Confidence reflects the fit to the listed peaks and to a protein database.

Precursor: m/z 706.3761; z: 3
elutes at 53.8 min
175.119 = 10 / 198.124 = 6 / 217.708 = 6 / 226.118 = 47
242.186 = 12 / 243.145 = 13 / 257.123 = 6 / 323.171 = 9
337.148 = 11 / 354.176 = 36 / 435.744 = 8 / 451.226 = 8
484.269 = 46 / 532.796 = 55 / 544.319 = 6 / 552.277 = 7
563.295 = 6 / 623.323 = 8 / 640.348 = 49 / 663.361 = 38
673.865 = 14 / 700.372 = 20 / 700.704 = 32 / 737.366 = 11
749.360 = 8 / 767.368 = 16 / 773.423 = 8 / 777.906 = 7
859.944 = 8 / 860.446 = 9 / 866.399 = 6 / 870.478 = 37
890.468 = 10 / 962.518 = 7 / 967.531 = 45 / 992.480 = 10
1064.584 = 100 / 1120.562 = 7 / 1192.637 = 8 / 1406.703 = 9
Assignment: ELRAAQLAREIESSPQYR
Certainty: fairly high, 90%
PTMs: none
Chemical formula: C90H149N29O30
Error: +1.9 ppm
Explained intensity: 19%
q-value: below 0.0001
Taxon: Mus musculus
Observed mass: 2116.106 Da
Order not fixed by the main ion series: L2-R3, A4-I11, E12-S14, P15-Q16
What each peak is: {"y17+++": 663.36, "parent-NH3+++": 700.70, "parent-H2O+++": 700.37, "b16++": 890.47, "y1": 175.12, "y15++ M+1": 860.45, "y15++": 859.94, "b14++": 777.91, "y7": 866.40, "y4": 563.30}

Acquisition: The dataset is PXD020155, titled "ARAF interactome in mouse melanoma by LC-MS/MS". The sample derives from Mus musculus. The sample: strain: NRAS-mutated mouse melanoma cells; material: cultured melanoma cells; medium: HAM F-12 with 10% fetal bovine serum; extract: anti-ARAF immunoprecipitation, on-bead tryptic digest. The peptides come from proteins digested with trypsin. Peptides were fragmented with HCD and the spectra were recorded on Q Exactive HF-X.